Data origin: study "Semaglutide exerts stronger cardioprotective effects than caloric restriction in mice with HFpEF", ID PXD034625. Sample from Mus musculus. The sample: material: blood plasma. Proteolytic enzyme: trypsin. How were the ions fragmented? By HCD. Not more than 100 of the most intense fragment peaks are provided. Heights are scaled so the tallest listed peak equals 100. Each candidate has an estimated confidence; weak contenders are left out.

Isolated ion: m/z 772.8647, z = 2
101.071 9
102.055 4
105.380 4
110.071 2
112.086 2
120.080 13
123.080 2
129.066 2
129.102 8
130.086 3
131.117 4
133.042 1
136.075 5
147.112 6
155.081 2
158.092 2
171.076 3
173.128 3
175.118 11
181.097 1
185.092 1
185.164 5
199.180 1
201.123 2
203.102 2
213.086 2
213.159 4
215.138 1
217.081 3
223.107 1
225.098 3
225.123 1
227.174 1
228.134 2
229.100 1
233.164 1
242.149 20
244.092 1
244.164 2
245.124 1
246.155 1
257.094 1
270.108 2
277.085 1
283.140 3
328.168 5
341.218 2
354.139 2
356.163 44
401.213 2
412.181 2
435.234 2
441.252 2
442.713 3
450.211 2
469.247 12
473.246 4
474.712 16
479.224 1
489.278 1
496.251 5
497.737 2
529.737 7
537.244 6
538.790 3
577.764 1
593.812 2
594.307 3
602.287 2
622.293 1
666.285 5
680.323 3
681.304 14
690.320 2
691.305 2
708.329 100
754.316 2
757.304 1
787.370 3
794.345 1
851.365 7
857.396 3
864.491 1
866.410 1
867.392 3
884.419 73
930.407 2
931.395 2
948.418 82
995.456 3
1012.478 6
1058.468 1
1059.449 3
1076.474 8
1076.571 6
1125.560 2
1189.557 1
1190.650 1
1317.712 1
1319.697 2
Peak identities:
101.07,immonium Q
102.06,immonium E
112.09,immonium R-NH3
158.09,y(1)-NH3
175.12,y(1)
229.10,a(2)
246.16,y(2)
257.09,b(2)
283.14,int. QPG
328.17,a(3)
341.22,int. VLQ
356.16,b(3)
412.18,int. PGQE
441.25,a(4)
442.71,y(9)-CH4SO++
450.21,y(4)
469.25,b(4)
473.25,y(5)-CH4SO
474.71,y(9)++
529.74,y(10)-H2O++
537.24,y(5)
602.29,y(6)-CH4SO
666.29,y(6)
787.37,y(8)-CH4SO
794.35,y(7)
851.37,y(8)
884.42,y(9)-CH4SO
930.41,y(9)-H2O
931.40,y(9)-NH3
948.42,y(9)
1012.48,y(10)-CH4SO
1058.47,y(10)-H2O
1059.45,y(10)-NH3
1076.47,y(10)
1125.56,y(11)-CH4SO
1189.56,y(11)
Hits:
#1 C(pyrocam)IVLQPGQESGM(ox)AR: 0.75
Observed mass: 1543.715 Da